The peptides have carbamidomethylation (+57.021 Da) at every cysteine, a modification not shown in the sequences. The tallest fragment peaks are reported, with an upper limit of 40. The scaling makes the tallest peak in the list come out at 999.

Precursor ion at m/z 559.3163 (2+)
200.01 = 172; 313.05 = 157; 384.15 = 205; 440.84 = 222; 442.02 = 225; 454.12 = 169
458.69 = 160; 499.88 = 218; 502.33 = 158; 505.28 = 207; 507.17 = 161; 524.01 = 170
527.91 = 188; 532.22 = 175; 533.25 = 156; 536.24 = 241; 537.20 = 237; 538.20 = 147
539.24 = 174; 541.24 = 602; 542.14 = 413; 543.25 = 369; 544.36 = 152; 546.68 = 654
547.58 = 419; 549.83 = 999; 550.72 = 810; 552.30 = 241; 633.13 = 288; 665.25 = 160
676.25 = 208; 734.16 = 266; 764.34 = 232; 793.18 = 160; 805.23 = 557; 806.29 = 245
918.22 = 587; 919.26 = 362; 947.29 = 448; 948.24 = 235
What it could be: {"AQIATPEFLK": "near certain"}
Theoretical neutral mass: 1116.6179 Da | Cleavages seen: 5 of 9 | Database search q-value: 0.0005 | Organism: Ceratopteris richardii | Observed mass: 1116.618 Da | Order not fixed by the main ion series: A1-Q2, E7-K10
Assignments: y4 536.24; y5 633.13; y6 734.16; y7 805.23; y8 918.22; b2 200.01; b3 313.05; b4 384.15; prec-H2O²⁺ 549.83; y7 13C 806.29; y8 13C 919.26

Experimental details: Source species: Ceratopteris richardii. Sample conditions: run type: fraction series; material: frond extract; extract: native extract, size exclusion chromatography. Protein digestion was performed with trypsin. Data were collected on Orbitrap Fusion. Fragment tolerance: 0.5 m/z.